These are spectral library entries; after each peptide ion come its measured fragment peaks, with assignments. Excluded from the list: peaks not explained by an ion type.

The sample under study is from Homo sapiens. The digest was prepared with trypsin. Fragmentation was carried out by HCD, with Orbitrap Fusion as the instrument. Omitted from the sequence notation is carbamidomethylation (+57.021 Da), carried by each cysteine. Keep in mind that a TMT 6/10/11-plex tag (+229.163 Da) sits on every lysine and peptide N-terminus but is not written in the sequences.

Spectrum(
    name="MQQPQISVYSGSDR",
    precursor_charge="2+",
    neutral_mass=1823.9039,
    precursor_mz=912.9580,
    peaks=[(136.075, 0.12, "imm(Y)"), (158.092, 0.08, "y1-NH3"), (175.118, 0.79, "y1"), (226.118, 0.23, "internal QP"), (230.170, 1.00, "cleaved tag"), (333.215, 0.21, "a1"), (361.210, 0.49, "b1"), (461.274, 0.17, "a2"), (489.268, 0.52, "b2"), (504.198, 0.08, "y5-NH3"), (521.231, 0.12, "y5"), (589.331, 0.28, "a3"), (617.326, 0.61, "b3"), (684.292, 0.10, "y6"), (842.433, 0.17, "b5"), (870.393, 0.19, "y8"), (904.448, 0.10, "p-NH3 2+"), (955.527, 0.13, "b6"), (983.465, 0.08, "y9"), (1042.543, 0.09, "b7"), (1191.571, 0.09, "y11-NH3"), (1208.584, 0.87, "y11"), (1319.608, 0.13, "y12-NH3"), (1336.643, 0.11, "y12"), (1447.661, 0.09, "y13-NH3"), (1464.707, 0.21, "y13")]
)
P(correct): 99%

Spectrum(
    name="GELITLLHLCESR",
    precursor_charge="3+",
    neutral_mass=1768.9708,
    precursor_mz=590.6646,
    peaks=[(133.043, 0.30, "imm(C(cam))"), (175.119, 0.12, "y1"), (230.170, 1.00, "cleaved tag"), (262.152, 0.23, "y2"), (287.192, 0.12, "b1"), (401.187, 0.14, "y6 2+"), (416.235, 0.14, "b2"), (529.318, 0.40, "b3"), (551.223, 0.22, "y4"), (642.397, 0.26, "b4"), (664.305, 0.39, "y5"), (725.437, 0.13, "b5-H2O"), (743.452, 0.34, "b5"), (801.369, 0.23, "y6"), (856.534, 0.14, "b6"), (914.454, 0.12, "y7"), (969.621, 0.12, "b7")]
)
P(correct): 99%

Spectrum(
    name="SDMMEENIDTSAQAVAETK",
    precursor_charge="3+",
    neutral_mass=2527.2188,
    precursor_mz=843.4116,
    peaks=[(159.076, 0.06, "internal SA"), (171.075, 0.08, "internal TS-H2O"), (189.087, 0.05, "internal TS"), (200.103, 0.15, "internal AQ"), (200.139, 0.07, "internal NI-CO"), (217.081, 0.07, "internal DT"), (226.081, 0.08, "internal EN-H2O"), (228.134, 0.05, "internal NI"), (229.117, 0.04, "internal ID"), (230.169, 0.42, "cleaved tag"), (241.081, 0.05, "internal EE-H2O"), (244.092, 0.08, "internal EN"), (259.091, 0.06, "internal EE"), (271.140, 0.06, "internal AQA"), (287.134, 0.08, "internal SAQ"), (317.202, 0.04, "b1"), (376.274, 0.39, "y1"), (432.227, 0.20, "b2"), (459.309, 0.05, "y2-H2O"), (477.322, 0.57, "y2"), (563.267, 0.28, "b3"), (588.358, 0.09, "y3-H2O"), (606.363, 0.47, "y3"), (659.391, 0.07, "y4-H2O"), (666.317, 0.05, "a4"), (677.401, 0.87, "y4"), (694.308, 0.52, "b4"), (776.469, 0.50, "y5"), (795.352, 0.08, "a5"), (823.351, 0.52, "b5"), (847.503, 0.30, "y6"), (952.393, 0.53, "b6"), (958.537, 0.06, "y7-NH3"), (975.564, 0.13, "y7"), (1038.435, 0.08, "a7"), (1046.603, 0.05, "y8"), (1048.423, 0.05, "b7-H2O"), (1049.409, 0.04, "b7-NH3"), (1066.435, 1.00, "b7"), (1151.521, 0.07, "a8"), (1179.519, 0.22, "b8"), (1294.541, 0.32, "b9"), (1395.598, 0.07, "b10"), (1464.612, 0.05, "b11-H2O")]
)
P(correct): 99%